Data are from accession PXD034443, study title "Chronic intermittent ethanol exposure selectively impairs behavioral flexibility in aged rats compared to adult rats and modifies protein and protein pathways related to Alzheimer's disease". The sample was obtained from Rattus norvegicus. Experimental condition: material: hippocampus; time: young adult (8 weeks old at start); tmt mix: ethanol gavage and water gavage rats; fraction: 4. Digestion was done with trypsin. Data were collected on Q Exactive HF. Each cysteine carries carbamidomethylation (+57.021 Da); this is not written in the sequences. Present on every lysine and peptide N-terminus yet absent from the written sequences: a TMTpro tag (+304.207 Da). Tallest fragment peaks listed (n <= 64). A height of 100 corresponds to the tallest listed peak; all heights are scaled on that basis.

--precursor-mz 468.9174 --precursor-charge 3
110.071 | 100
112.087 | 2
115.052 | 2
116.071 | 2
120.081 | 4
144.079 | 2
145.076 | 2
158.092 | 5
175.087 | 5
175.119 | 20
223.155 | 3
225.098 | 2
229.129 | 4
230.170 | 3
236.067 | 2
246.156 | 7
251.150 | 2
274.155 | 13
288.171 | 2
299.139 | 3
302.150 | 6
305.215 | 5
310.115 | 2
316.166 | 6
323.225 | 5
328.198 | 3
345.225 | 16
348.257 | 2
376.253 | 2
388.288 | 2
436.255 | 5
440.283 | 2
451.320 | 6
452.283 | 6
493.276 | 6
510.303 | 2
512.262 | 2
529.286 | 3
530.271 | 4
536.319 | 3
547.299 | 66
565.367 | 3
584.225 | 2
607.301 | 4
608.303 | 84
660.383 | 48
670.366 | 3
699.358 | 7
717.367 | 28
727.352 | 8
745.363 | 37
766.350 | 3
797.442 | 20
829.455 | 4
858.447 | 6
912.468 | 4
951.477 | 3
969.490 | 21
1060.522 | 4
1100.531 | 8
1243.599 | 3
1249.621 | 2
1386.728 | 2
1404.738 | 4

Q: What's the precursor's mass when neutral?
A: Applying (m/z − 1.00728) × 3 yields 1403.730 Da.

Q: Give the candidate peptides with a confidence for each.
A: MGDHLW(+15.99)VAR
ID confidence: probable, 90%

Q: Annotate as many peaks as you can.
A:
110.071	H immonium
112.087	R-NH3 immonium
158.092	y1-NH3
175.119	y1
223.155	int. HL-CO
229.129	y2-NH3
246.156	y2
251.150	int. HL
274.155	y4²⁺
288.171	int. LW(+15.99)-CO
302.150	int. W(+15.99)V
305.215	intact tag
310.115	int. GDH
316.166	int. LW(+15.99)
328.198	y3-NH3
345.225	y3
436.255	b1
493.276	b2
529.286	y4-H2O
530.271	y4-NH3
547.299	y4
608.303	b3
660.383	y5
717.367	a4
727.352	b4-H2O
745.363	b4
797.442	y6
858.447	b5
912.468	y7
951.477	y8-H2O
969.490	y8
1060.522	b6
1404.738	precursor